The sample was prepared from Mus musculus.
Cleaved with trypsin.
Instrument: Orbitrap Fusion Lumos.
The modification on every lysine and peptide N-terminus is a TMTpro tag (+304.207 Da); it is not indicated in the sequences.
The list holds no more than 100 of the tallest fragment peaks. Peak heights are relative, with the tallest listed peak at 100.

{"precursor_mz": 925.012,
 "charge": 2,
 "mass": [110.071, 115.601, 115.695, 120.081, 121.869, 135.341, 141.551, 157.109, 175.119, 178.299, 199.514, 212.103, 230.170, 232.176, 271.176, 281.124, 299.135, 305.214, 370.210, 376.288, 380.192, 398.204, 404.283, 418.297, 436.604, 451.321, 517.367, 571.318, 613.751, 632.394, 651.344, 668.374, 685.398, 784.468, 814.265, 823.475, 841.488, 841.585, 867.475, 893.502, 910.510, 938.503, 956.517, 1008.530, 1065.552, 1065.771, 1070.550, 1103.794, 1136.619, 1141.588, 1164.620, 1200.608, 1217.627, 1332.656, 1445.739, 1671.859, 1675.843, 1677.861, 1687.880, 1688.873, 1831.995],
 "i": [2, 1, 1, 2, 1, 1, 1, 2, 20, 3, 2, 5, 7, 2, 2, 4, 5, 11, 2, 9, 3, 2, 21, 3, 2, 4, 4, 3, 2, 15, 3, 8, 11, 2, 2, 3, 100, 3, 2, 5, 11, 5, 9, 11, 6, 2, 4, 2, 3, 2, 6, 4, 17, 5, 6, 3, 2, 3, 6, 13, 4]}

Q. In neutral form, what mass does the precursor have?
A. A neutral mass of 1848.009 Da follows from (m/z − 1.00728) × 2.

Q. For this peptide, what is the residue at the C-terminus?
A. Residue: arginine (R).

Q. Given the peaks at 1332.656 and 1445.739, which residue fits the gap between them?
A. Here the gap is 113.083, a match for leucine or isoleucine (L/I) with its residue mass of 113.084.

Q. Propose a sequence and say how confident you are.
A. {"VLDFNN[+0.9840]GVPNSVLR": 0.99}

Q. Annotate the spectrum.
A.
imm. F: 120.081
y1-H2O: 157.109
y1: 175.119
internal-PN: 212.103
y2-NH3: 271.176
internal-PNS-H2O: 281.124
internal-PNS: 299.135
whole tag: 305.214
a1: 376.288
internal-VPNS: 398.204
b1: 404.283
b2: 517.367
y5-NH3: 571.318
b3: 632.394
y6-NH3: 668.374
y6: 685.398
y7: 784.468
y8-H2O: 823.475
y8: 841.488
b5: 893.502
y9-H2O: 938.503
y9: 956.517
b6: 1008.530
b7: 1065.552
y10: 1070.550
a8: 1136.619
b8: 1164.620
y11-NH3: 1200.608
y11: 1217.627
y12: 1332.656
y13: 1445.739

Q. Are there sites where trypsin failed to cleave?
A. Missed sites: 0.

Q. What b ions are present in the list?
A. b1, b2, b3, b5, b6, b7 and b8.

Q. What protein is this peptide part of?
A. [Pyruvate dehydrogenase [acetyl-transferring]]-phosphatase 2, mitochondrial (Pdp2, Q504M2), residues 98 to 111.

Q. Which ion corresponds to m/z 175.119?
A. For m/z 175.119, the assignment is y1: the last residue (R), charge 1+.